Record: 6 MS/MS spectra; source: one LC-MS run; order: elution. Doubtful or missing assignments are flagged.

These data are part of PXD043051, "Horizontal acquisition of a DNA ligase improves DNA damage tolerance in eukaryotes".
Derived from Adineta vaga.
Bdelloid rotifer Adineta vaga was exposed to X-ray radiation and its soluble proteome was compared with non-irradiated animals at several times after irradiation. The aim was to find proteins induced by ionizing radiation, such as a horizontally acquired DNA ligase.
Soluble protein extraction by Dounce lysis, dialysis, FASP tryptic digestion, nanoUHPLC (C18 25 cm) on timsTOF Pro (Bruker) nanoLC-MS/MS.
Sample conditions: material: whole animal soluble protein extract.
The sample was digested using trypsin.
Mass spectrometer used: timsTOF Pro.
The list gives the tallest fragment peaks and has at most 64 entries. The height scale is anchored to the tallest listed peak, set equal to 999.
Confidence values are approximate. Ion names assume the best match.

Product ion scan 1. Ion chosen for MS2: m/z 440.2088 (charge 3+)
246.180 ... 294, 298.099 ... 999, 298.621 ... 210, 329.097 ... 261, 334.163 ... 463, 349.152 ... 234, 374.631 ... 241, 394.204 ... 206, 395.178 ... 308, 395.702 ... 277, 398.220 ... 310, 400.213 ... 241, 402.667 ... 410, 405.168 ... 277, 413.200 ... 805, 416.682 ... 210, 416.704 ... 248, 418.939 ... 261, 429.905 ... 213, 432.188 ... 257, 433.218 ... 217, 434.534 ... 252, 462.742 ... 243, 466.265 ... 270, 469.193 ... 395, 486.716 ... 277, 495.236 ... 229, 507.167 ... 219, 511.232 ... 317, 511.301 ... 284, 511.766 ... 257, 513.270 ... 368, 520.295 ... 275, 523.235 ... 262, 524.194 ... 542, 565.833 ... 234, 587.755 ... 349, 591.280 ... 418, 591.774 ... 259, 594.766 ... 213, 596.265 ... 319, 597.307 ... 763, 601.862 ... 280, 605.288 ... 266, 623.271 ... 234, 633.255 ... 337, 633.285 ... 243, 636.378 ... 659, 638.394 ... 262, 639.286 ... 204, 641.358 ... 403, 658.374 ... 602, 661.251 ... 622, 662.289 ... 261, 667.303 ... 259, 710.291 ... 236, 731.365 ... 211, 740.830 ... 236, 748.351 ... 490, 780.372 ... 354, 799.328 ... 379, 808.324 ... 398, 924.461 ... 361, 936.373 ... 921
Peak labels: 246.18 -> y2; 511.30 -> y4; 658.37 -> y5; 398.22 -> y6(2+); 924.46 -> y7; 462.74 -> y7(2+); 591.28 -> y9(2+); 298.10 -> b2; 524.19 -> b4; 661.25 -> b5; 808.32 -> b6; 633.26 -> a5; 434.53 -> p-NH3(3+); 511.23 -> int PEHF
Peptide call: HC(+57.02)PEHFHQVK
Confidence in the match: almost certain
Other candidates: n/a
PTMs: carbamidomethylation on C2
Formula: C58H83N19O15S
Matched intensity: 27%
Bonds covered: 7 of 9
Peptide ends: one end was not made by the enzyme
Order not shown by the fragments: H7-Q8, V9-K10

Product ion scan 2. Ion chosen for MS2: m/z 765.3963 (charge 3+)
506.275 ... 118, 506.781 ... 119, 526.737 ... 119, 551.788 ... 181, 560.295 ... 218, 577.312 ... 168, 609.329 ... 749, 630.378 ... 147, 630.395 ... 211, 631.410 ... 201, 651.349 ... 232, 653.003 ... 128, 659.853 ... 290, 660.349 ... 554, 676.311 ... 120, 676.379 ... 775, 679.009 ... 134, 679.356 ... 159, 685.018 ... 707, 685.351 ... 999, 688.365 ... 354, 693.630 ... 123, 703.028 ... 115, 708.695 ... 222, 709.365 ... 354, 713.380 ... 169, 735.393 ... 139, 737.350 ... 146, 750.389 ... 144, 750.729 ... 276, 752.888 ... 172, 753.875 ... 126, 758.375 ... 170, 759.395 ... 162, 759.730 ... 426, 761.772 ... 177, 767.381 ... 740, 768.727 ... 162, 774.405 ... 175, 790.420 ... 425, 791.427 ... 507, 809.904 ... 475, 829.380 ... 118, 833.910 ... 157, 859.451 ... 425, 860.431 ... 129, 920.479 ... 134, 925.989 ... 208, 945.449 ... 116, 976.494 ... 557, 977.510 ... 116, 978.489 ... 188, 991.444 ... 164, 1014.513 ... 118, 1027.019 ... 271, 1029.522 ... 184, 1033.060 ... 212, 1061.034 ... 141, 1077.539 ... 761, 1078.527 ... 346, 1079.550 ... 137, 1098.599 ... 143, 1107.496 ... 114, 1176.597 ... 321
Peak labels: 630.40 -> y6; 790.42 -> y7; 976.49 -> y9; 1077.54 -> y10; 1176.60 -> y11; 809.90 -> y14(2+); 859.45 -> y15(2+); 978.49 -> y17(2+); 1027.02 -> y18(2+); 685.02 -> y18(3+); 708.70 -> y19(3+); 577.31 -> b6; 676.38 -> b7; 609.33 -> b11(2+); 659.85 -> b12(2+); 688.37 -> b13(2+); 752.89 -> b14(2+); 651.35 -> b12-NH3(2+); 679.36 -> b13-H2O(2+); 945.45 -> b18-H2O(2+); 759.40 -> p-H2O(3+); 759.73 -> p-NH3(3+); 685.35 -> y18(3+)+i
Peptide call: IGAPHTVPC(+57.02)K(+57.02)VTGEC(+57.02)GSVLVR
Confidence in the match: more likely than not
Other candidates: n/a

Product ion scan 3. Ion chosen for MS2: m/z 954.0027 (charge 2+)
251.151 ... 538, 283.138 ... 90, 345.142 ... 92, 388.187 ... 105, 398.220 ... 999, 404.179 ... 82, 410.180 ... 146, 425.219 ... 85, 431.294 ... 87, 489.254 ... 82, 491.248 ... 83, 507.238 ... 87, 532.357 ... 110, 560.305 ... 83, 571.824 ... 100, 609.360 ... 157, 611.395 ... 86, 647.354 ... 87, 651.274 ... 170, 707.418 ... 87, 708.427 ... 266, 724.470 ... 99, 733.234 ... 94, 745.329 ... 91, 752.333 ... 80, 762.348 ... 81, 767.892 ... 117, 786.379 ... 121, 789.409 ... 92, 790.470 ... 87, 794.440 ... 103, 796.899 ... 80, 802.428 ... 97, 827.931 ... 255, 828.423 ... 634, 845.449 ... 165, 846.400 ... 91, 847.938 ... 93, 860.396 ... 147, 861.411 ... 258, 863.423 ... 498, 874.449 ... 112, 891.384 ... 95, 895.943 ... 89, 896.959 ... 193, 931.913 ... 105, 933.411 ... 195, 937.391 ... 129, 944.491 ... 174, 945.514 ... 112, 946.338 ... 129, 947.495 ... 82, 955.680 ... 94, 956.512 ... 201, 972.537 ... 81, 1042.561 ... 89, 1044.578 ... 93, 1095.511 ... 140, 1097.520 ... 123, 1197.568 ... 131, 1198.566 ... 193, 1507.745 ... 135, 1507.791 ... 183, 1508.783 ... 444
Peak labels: nothing assigned
Peptide call: none found

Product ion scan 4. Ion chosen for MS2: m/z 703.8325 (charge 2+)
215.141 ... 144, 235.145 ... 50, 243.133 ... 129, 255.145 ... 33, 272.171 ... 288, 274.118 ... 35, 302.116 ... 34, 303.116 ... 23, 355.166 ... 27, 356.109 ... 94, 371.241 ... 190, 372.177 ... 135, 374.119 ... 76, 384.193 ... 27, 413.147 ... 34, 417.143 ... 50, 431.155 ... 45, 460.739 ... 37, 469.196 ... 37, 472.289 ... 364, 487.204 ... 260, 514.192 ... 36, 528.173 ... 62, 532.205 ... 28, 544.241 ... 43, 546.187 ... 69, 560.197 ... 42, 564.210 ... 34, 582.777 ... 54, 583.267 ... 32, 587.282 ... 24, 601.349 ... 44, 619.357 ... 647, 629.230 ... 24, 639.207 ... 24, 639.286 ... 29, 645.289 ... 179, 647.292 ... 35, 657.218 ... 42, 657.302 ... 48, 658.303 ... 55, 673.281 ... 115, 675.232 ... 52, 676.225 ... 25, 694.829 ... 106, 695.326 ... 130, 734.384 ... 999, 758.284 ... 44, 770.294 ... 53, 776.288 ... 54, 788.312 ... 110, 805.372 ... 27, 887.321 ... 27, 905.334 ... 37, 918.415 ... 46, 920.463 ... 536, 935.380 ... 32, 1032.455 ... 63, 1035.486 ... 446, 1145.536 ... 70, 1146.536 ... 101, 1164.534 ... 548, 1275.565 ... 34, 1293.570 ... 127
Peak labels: 619.36 -> y5; 734.38 -> y6; 920.46 -> y7; 460.74 -> y7(2+); 1035.49 -> y8; 1164.53 -> y9; 582.78 -> y9(2+); 1293.57 -> y10; 647.29 -> y10(2+); 243.13 -> b2; 372.18 -> b3; 487.20 -> b4; 673.28 -> b5; 788.31 -> b6; 935.38 -> b7; 601.35 -> y5-H2O; 1146.54 -> y9-H2O; 1275.57 -> y10-H2O; 469.20 -> b4-H2O; 770.29 -> b6-H2O; 215.14 -> a2; 645.29 -> a5; 694.83 -> p-H2O(2+); 695.33 -> p-NH3(2+); 274.12 -> int DW-CO; 302.12 -> int DW; 356.11 -> int EED-H2O; 374.12 -> int EED; 413.15 -> int EDW-H2O; 417.14 -> int DWD; 431.16 -> int EDW; 546.19 -> int EDWD; 564.21 -> int DWDF
Peptide call: LEEDWDFT(+27.99)VPK
Confidence in the match: highly likely
Other candidates: n/a
PTMs: formylation on T8
Formula: C65H91N13O22
Matched intensity: 74%
Bonds covered: 7 of 10
Order not shown by the fragments: T8-K11

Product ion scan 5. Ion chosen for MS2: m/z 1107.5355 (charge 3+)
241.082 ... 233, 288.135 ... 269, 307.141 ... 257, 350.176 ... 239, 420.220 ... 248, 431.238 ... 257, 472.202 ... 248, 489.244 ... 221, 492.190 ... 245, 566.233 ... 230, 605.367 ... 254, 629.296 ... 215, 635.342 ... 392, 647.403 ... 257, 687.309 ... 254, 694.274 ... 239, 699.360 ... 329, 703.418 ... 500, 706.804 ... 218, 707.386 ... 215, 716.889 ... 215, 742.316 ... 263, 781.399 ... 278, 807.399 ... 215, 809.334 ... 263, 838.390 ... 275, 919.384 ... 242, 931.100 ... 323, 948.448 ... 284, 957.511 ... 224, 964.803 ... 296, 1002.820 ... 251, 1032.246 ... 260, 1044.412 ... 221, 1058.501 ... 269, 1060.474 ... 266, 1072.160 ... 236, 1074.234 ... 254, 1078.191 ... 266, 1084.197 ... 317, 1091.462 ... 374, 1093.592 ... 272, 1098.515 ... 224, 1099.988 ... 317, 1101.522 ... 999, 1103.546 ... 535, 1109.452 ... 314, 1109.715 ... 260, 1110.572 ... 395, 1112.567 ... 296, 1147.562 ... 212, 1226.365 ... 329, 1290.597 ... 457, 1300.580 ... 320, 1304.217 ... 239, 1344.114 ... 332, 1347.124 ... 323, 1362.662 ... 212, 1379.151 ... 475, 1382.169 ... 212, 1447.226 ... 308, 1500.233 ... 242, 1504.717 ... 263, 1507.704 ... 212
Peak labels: nothing assigned
Peptide call: no peptide assigned

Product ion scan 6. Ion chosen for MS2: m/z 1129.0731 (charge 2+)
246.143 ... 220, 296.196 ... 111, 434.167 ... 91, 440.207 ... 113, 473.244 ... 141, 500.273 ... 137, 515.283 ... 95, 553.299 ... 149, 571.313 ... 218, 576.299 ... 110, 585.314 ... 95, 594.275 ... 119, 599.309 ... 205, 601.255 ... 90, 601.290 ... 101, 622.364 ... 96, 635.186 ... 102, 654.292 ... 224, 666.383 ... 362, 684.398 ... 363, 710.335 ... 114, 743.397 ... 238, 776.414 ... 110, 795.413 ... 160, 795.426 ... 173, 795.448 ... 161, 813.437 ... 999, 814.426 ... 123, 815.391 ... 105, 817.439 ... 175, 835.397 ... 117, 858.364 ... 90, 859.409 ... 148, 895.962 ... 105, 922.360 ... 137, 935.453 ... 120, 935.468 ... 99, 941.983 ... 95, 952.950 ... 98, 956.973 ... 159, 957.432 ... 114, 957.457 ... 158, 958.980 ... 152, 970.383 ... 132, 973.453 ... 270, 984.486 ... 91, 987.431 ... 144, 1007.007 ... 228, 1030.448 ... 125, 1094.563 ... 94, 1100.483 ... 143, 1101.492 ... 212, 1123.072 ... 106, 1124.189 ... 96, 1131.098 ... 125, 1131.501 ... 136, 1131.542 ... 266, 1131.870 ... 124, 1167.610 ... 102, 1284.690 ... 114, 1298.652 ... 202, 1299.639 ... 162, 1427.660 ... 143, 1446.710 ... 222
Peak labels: 246.14 -> y2; 859.41 -> y8; 973.45 -> y9; 500.27 -> b5; 571.31 -> b6; 684.40 -> b7; 813.44 -> b8; 1284.69 -> b12; 1427.66 -> y13-NH3; 296.20 -> b3-H2O; 553.30 -> b6-H2O; 666.38 -> b7-H2O; 795.43 -> b8-H2O; 434.17 -> int FNDG
Peptide call: LTVADALEPVQFNDGDNIVVQ
Confidence in the match: highly likely
Other candidates: n/a
PTMs: none
Formula: C99H157N25O35
Matched intensity: 34%
Bonds covered: 7 of 20
Peptide ends: one end was not made by the enzyme
Order not shown by the fragments: L1-D5, P9-F12, D14-V19, V20-Q21